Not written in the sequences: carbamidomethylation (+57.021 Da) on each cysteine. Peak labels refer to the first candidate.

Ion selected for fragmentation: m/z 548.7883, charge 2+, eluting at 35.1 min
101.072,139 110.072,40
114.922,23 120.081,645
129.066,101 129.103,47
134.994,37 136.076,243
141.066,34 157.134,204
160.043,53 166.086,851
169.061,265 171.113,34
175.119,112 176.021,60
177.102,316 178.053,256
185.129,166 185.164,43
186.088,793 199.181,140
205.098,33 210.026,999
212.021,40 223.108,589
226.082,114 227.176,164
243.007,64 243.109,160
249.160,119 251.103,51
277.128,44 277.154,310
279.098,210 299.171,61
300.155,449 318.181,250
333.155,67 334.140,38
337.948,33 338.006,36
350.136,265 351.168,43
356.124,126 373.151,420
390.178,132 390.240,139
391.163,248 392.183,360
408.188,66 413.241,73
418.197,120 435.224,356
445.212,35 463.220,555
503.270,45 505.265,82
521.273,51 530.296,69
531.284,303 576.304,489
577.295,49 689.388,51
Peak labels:
  166.086 y1 +F
  223.108 y2 +G
  351.168 y3 +Q
  408.188 y4 +G
  521.273 y5 +I
  185.129 b2 +LA
  300.155 b3 +D
  463.220 b4 +Y
  576.304 b5 +L
  689.388 b6 +I
  205.098 y2-H2O
  333.155 y3-H2O
  334.140 y3-NH3
  390.178 y4-H2O
  391.163 y4-NH3
  445.212 b4-H2O
  157.134 a2
  435.224 a4
  243.109 internal GQG
  299.171 internal IGQ
  350.136 internal ADY
  390.240 internal YLI
  392.183 internal DYL
  505.265 internal DYLI
  101.072 immonium Q
  120.081 immonium F
  136.076 immonium Y
Shortlist:
  LADYLIGQGF | 99%
Modifications: none; Mass error: +1.8 ppm; Intensity explained: 52%; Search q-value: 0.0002; Measured neutral mass: 1095.562 Da

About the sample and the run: The sample was obtained from Acanthamoeba castellanii str. Neff. Sample conditions: strain: Neff; material: purified mature cyst walls. Digestion: trypsin.